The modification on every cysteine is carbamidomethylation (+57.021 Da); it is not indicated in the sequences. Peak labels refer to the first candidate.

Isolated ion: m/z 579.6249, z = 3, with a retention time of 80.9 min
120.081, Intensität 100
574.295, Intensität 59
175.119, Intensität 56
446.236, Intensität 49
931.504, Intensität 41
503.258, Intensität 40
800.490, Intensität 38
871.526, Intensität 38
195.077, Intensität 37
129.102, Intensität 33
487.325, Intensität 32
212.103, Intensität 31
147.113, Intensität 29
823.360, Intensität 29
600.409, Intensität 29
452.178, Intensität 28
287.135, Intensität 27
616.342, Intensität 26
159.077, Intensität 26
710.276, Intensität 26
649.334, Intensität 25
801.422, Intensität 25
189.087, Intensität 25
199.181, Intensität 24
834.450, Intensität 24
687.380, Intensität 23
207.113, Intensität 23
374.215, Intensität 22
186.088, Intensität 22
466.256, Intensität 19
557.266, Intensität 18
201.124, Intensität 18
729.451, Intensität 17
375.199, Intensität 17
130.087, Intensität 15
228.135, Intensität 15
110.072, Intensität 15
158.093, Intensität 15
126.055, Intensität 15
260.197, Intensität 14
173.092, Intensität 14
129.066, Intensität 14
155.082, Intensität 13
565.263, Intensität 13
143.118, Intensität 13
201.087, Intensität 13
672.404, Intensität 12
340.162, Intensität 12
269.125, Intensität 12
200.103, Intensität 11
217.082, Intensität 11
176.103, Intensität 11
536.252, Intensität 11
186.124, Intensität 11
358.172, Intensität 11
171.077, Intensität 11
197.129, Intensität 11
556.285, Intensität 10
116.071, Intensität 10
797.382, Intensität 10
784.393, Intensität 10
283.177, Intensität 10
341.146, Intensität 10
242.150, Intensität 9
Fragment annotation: 175.12 is y(1), 374.22 is y(3), 503.26 is y(4), 616.34 is y(5), 801.42 is y(7), 200.10 is b(2), 710.28 is b(6), 823.36 is b(7), 158.09 is y(1)-NH3, 784.39 is y(7)-NH3, 110.07 is immonium H
Hits:
- AQEHEDLLGQLEAQR: almost certain
Mods: none
Monoisotopic mass: 1735.8489 Da
Mass error: +2.3 ppm
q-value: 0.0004
From protein: Ciliary rootlet coiled-coil protein 2 (Crocc2, F6XLV1)
Measured neutral mass: 1735.853 Da
Residues the ladder does not order: A1-Q2, E3-D6, G9-Q10, A13-Q14
Likely also present: TGQAAELGGLLK, 2+, precursor 579.33. Ions: 147.11 is y(1), 159.08 is b(2), 260.20 is y(2), 287.14 is b(3), 358.17 is b(4), 487.33 is y(5), 600.41 is y(6), 729.45 is y(7), 800.49 is y(8), 871.53 is y(9)

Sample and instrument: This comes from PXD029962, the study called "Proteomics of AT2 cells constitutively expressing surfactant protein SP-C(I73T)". The biological source of the sample is Mus musculus. The sample: strain: C57BL/6J; material: isolated lung alveolar type 2 cells; genotype: wild type (WT/CreERT). Digestion enzyme: trypsin. Fragmentation: HCD; instrument: Q Exactive HF.